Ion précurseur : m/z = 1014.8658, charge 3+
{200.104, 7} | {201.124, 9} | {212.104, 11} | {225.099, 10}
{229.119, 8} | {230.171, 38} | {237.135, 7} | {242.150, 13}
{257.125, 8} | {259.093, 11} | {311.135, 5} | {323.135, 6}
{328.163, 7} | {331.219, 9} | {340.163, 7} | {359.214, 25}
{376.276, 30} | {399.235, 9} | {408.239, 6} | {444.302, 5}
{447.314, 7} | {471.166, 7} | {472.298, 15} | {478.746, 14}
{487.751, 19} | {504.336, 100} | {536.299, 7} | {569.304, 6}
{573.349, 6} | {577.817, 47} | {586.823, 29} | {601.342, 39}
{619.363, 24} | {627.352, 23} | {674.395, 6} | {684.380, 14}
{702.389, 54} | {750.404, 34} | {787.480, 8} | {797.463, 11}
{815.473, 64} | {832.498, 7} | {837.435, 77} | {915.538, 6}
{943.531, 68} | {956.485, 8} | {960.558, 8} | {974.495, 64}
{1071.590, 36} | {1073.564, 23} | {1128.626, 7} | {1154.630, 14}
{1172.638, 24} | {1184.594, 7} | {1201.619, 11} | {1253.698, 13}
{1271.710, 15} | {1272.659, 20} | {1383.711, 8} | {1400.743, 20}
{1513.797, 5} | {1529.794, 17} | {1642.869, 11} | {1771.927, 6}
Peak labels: internal QA (200.104), internal TV (201.124), internal HS (225.099), internal VE (229.119), cleaved tag (230.171), internal VH (237.135), internal LQ (242.150), internal QQ (257.125), internal EE (259.093), internal QAQ (328.163), a1 (331.219), b1 (359.214), y1 (376.276), a2 (444.302), y2 (447.314), internal HSMD (471.166), b2 (472.298), y7-H2O^2 (478.746), y7^2 (487.751), y3 (504.336), a3 (573.349), b3 (601.342), y4 (619.363), a4 (674.395), b4-H2O (684.380), b4 (702.389), y5 (750.404), a5 (787.480), b5-H2O (797.463), b5 (815.473), y6 (837.435), a6 (915.538), b6 (943.531), y7-H2O (956.485), y7 (974.495), b7 (1071.590), y8 (1073.564), b8-H2O (1154.630), b8 (1172.638), y9-NH3 (1184.594), y9 (1201.619), b9-H2O (1253.698), b9 (1271.710), y10 (1272.659), b10 (1400.743), y12 (1513.797), b11 (1529.794), b12 (1642.869)
Match: (+229.16)-ELETLQQTVEELQAQVHSMDGAK(+229.16) - secure
Modified residues: a TMT 6/10/11-plex tag on the N-terminus and a TMT 6/10/11-plex tag on K23; Theoretical neutral mass: 3041.5745 Da; Mass error: +0.3 ppm; Matched intensity: 85%; Cleavages seen: 22 of 22; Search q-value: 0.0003; Species: Homo sapiens

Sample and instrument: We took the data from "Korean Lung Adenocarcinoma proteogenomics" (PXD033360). The sample analysed here came from Homo sapiens. Conditions of this sample: material: lung tissue; clinical group: never-smoker lung adenocarcinoma without EGFR or ALK alteration; extract: tryptic peptides, high-pH reversed-phase fraction, global proteome; fraction: 14. Protein digestion was performed with trypsin. Peptides were fragmented with HCD and the spectra were recorded on Q Exactive.